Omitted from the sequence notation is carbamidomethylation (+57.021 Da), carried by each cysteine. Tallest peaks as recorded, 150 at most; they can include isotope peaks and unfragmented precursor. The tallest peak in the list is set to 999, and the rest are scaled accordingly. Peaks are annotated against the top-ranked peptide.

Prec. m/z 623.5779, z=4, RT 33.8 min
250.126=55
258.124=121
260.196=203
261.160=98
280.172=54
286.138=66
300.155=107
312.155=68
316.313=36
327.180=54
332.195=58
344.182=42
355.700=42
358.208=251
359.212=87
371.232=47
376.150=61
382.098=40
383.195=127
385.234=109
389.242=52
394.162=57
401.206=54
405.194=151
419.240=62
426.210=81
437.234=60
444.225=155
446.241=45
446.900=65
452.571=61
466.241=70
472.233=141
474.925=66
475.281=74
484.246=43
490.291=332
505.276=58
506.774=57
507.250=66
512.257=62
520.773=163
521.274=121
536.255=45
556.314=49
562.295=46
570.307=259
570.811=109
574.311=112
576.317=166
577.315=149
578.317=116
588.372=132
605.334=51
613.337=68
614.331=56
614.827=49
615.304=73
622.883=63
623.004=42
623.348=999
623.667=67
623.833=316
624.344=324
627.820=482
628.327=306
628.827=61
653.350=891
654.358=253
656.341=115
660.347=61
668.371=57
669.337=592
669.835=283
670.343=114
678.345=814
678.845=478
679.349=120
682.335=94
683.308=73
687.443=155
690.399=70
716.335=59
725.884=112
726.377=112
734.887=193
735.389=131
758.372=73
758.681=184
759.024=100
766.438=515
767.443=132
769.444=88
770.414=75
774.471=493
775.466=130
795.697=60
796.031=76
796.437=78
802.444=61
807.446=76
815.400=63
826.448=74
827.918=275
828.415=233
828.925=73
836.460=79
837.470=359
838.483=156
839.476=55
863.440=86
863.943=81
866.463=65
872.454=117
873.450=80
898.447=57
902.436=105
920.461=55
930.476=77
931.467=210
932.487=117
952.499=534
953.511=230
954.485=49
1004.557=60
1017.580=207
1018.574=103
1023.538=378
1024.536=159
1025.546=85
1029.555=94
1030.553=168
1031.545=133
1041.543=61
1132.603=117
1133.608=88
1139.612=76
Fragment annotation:
y2: 260.196
AVD internal: 286.138
LAD internal: 300.155
y5²⁺: 327.180
TEI internal: 344.182
y3-H2O: 371.232
YTE-H2O internal: 376.150
PAVD internal: 383.195
y3: 389.242
YTE internal: 394.162
DTLA internal: 401.206
y7²⁺: 419.240
b13³⁺: 452.571
b4: 472.233
y4: 490.291
b10-NH3²⁺: 512.257
b10²⁺: 520.773
b10²⁺ M+1: 521.274
b11²⁺: 570.307
b11²⁺ M+1: 570.811
b12²⁺: 627.820
b12²⁺ M+1: 628.327
b12²⁺ M+2: 628.827
y5: 653.350
y5 M+1: 654.358
b13-H2O²⁺: 669.337
b13-H2O²⁺ M+1: 669.835
b13²⁺: 678.345
b13²⁺ M+1: 678.845
b13²⁺ M+2: 679.349
b14-H2O²⁺: 725.884
y13²⁺: 726.377
b14²⁺: 734.887
b14²⁺ M+1: 735.389
y6: 766.438
y6 M+1: 767.443
b15²⁺: 770.414
b16²⁺: 827.918
b16²⁺ M+1: 828.415
y7: 837.470
b17²⁺: 863.440
b17²⁺ M+1: 863.943
b8: 872.454
y8: 952.499
y9: 1023.538
y9 M+1: 1024.536
y9 M+2: 1025.546
b11: 1139.612
Suggested sequence: DKLDKGTNPAVDTLADALYTEIK
Confidence in the match: toss-up
Runners-up: DKLDKGTNPAVDTLADALYTELK (toss-up)
Precursor neutral mass: 2490.282 Da
Another precursor seems to contribute: VDRIEPYGVFLAFPGGK, 3+, precursor 622.34. Ions: y4 358.208, y5 505.276, y6 576.317, b7 873.450, b8 930.476

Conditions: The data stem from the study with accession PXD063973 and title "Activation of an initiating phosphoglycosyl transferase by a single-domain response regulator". The sample was obtained from Myxococcus xanthus DK 1622. Experimental condition: strain: DK1622 background; material: cells. Protein cleavage by trypsin. Acquisition details: instrument Orbitrap Exploris 480, fragmentation HCD.